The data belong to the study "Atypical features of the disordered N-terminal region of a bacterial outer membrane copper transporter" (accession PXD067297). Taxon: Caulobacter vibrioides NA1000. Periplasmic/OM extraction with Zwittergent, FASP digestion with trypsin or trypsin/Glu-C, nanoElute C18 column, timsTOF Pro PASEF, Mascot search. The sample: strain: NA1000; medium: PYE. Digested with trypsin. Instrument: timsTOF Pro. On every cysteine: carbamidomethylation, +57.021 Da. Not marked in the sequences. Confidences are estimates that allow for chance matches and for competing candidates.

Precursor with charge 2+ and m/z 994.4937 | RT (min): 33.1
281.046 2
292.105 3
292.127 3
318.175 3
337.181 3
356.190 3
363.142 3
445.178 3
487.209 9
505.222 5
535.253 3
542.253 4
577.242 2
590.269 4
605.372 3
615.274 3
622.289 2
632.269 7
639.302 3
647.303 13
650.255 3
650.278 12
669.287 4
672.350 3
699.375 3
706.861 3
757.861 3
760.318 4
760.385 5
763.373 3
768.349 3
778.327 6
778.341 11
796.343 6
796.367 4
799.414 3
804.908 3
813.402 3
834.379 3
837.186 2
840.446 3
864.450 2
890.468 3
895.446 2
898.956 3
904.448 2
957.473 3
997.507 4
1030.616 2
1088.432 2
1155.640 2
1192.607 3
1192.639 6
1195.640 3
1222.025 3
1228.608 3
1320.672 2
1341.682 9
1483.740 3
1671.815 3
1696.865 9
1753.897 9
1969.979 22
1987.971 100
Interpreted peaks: 590.269 [y7], 647.303 [y8 +G], 760.385 [y9 +I], 1192.639 [y13], 1320.672 [y14 +Q], 1483.740 [y15 +Y], 1671.815 [y17 +ST], 505.222 [b5], 796.343 [b7 +YQ], 1228.608 [b11], 1341.682 [b12 +I], 813.402 [b16 2+], 1696.865 [b17 +A], 1753.897 [b18 +G], 487.209 [b5-H2O], 650.278 [b6-H2O], 778.341 [b7-H2O], 804.908 [b16-NH3 2+], 768.349 [a7], 1987.971 [prec]
Best candidate: TTNSTYQPVHVIGGGLAGSE
Estimated confidence: near certain, 99%
PTMs: none; Chemical formula: C85H134N24O31; Calculated monoisotopic mass: 1986.9647 Da; Share of listed intensity explained: 59%; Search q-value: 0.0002; Protein match: Methylenetetrahydrofolate--tRNA-(uracil-5-)-methyltransferase TrmFO (trmFO, Q9A566); Taxon: Caulobacter vibrioides; Cleavage: one end was not made by the enzyme